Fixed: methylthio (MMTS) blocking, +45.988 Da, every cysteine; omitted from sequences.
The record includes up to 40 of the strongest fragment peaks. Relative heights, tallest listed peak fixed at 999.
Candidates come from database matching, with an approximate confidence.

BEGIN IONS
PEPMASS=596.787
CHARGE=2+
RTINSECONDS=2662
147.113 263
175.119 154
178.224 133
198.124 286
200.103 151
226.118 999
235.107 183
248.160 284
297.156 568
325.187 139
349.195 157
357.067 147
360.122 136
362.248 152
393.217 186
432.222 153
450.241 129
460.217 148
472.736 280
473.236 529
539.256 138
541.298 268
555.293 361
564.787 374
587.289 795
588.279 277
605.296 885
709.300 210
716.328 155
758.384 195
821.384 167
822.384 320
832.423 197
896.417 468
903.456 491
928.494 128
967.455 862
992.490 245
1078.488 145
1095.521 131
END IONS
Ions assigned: {"147.11": "y1", "198.12": "a2", "200.10": "int QA", "226.12": "b2", "235.11": "int AY", "297.16": "b3", "360.12": "int PDM[Oxidation]", "393.22": "y3", "432.22": "a4", "460.22": "b4", "539.26": "y9-H2O(2+)", "541.30": "y5-CH4SO", "564.79": "parent-CH4SO(2+)", "587.29": "y5-H2O", "588.28": "b5", "605.30": "y5", "716.33": "y6-NH3", "832.42": "y7-CH4SO", "896.42": "y7", "903.46": "y8-CH4SO", "967.46": "y8", "1078.49": "y9-NH3", "1095.52": "y9"}
Hits:
* PQAYQPDM[Oxidation]VK (99%)
Molecular formula: C52H81N13O17S
Monoisotopic mass: 1191.5594 Da
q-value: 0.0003
Species: Mus musculus
Order not fixed by the main ion series: P6-D7, M8-V9

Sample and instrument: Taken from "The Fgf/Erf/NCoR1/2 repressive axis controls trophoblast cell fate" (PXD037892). Species of origin: Mus musculus. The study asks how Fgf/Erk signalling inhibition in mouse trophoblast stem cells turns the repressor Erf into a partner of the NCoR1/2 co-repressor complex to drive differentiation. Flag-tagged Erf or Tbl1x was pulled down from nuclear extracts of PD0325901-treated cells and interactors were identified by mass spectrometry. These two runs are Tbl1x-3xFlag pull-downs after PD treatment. Sample conditions: strain: TSGFP trophoblast stem cell line; material: trophoblast stem cells; genotype: Tbl1x-3xFlag overexpression; treatment: PD0325901; dose: 3 µM; extract: anti-FLAG co-immunoprecipitation of nuclear extract, on-bead digest; method: Orbitrap Fusion Lumos. Digest: trypsin. The spectra were recorded with HCD fragmentation.